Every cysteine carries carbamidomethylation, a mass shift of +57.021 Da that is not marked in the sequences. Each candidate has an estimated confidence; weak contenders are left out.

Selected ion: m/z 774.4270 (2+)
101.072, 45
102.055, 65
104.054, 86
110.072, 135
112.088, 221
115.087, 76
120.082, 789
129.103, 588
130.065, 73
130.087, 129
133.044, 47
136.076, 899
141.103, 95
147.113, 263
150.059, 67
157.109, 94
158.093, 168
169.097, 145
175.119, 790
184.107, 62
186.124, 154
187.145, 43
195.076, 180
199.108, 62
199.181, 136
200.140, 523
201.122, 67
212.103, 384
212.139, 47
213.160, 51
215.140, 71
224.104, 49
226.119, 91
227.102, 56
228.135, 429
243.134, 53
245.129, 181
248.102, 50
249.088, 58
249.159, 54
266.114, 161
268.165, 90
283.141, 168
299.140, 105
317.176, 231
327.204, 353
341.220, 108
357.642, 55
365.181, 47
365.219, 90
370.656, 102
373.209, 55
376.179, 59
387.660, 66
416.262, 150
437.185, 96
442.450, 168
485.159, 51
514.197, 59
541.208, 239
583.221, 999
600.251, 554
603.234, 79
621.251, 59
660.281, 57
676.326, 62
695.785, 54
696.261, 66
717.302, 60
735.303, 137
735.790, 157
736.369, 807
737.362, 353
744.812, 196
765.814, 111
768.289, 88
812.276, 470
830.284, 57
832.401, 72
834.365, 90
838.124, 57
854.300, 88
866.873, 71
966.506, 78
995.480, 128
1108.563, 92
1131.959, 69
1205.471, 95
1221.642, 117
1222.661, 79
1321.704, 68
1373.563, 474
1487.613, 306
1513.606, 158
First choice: NIVLLYTEADLQR
Confidence: high
Chemical formula: C69H114N18O22; Precursor error: +2.5 ppm; Share of listed intensity explained: 25%; Bonds covered: 6 of 12; Observed mass: 1546.839 Da
Explained peaks: 175.12 y1, 416.26 y3, 995.48 y8, 1108.56 y9, 1221.64 y10, 228.14 b2, 327.20 b3, 157.11 y1-H2O, 158.09 y1-NH3, 200.14 a2, 101.07 Imm-Q, 102.06 Imm-E, 112.09 Imm-R-NH3, 136.08 Imm-Y

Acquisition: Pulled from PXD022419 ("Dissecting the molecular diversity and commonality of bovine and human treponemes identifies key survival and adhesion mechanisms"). Conditions of this sample: material: cell pellet. Digestion was done with trypsin. MS used: Q Exactive.